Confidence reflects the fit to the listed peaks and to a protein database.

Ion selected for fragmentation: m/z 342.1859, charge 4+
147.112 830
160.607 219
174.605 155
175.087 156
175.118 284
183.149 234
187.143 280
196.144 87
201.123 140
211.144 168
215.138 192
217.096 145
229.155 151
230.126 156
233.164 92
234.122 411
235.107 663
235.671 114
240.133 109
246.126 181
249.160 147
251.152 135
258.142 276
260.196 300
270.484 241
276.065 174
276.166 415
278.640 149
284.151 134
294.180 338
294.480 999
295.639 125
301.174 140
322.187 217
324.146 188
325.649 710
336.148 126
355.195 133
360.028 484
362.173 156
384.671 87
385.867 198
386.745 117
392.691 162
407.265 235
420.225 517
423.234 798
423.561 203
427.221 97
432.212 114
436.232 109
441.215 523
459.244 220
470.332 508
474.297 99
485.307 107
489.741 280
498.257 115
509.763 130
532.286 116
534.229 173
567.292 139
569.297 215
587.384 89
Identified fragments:
- 147.112: y1+ +K
- 485.307: y4+ +PLQ
- 436.232: y7++ +DRD
- 509.763: y8++ +F
- 385.867: y9+++ +H
- 423.561: y10+++ +L
- 211.144: b2+ +PL
- 174.605: b3++ +H
- 441.215: b7++
- 294.480: b7+++
- 489.741: b8++ +P
- 258.142: y2-NH3+
- 569.297: y9-H2O++
- 432.212: b7-H2O++
- 183.149: a2+
- 534.229: internal FDRD
Top candidate: PLHFDRDPLQK [99%]
PTMs: none; Calculated monoisotopic mass: 1364.7201 Da; Precursor mass error: -4.1 ppm; Explained intensity: 30%; Bond coverage: 7 of 10; Termini: one end was not made by the enzyme; Residues the ladder does not order: D5-D7, L9-Q10

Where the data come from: Source species: Cricetulus griseus. Recorded for this sample: strain: CHO-K1 (monoclonal antibody producing); material: cells; medium: SFM-II; treatment: temperature shift to 31 °C. Protease: trypsin. Mass spectrometer: Orbitrap Eclipse. Fragmentation method: HCD.